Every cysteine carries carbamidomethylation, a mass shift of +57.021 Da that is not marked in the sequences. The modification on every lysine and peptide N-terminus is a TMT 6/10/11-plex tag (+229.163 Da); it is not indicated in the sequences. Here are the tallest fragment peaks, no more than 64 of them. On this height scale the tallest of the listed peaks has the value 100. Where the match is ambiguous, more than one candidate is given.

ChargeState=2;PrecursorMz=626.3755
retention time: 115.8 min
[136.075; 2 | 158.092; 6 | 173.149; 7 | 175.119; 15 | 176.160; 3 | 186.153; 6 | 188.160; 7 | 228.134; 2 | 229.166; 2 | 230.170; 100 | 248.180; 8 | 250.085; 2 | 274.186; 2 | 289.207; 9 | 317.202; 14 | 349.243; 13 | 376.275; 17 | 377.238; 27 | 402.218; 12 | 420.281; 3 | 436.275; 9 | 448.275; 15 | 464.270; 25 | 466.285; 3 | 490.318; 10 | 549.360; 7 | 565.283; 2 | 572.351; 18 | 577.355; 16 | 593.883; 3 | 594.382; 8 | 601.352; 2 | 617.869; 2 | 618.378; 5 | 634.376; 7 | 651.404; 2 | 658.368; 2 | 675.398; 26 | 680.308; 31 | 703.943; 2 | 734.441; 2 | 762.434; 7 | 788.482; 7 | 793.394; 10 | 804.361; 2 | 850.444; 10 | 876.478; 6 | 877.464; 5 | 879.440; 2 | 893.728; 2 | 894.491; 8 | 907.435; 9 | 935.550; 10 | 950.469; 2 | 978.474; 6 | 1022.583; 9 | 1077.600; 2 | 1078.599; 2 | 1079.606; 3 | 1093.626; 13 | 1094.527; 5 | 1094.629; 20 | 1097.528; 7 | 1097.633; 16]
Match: SFIGQNK, 0.99
Error: -1.9 ppm
Backbone bonds with an ion: 6 of 6
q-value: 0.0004
Species: Homo sapiens
Residues the ladder does not order: none
Fragment ions: [(230.17, "intact tag"), (289.21, "a1"), (317.20, "b1"), (376.28, "y1"), (436.28, "a2"), (464.27, "b2"), (490.32, "y2"), (549.36, "a3"), (577.36, "b3"), (601.35, "y3-NH3"), (617.87, "precursor-NH3^2"), (618.38, "y3"), (634.38, "b4"), (658.37, "y4-NH3"), (675.40, "y4"), (734.44, "a5"), (762.43, "b5"), (788.48, "y5"), (876.48, "b6"), (935.55, "y6")]

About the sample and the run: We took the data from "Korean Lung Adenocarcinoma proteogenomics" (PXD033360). Species of origin: Homo sapiens. Experimental condition: material: lung tissue; clinical group: never-smoker lung adenocarcinoma without EGFR or ALK alteration; extract: tryptic peptides, high-pH reversed-phase fraction, global proteome; fraction: 20. Digestion of the proteins employed trypsin. Peptides were fragmented with HCD and the spectra were recorded on Q Exactive.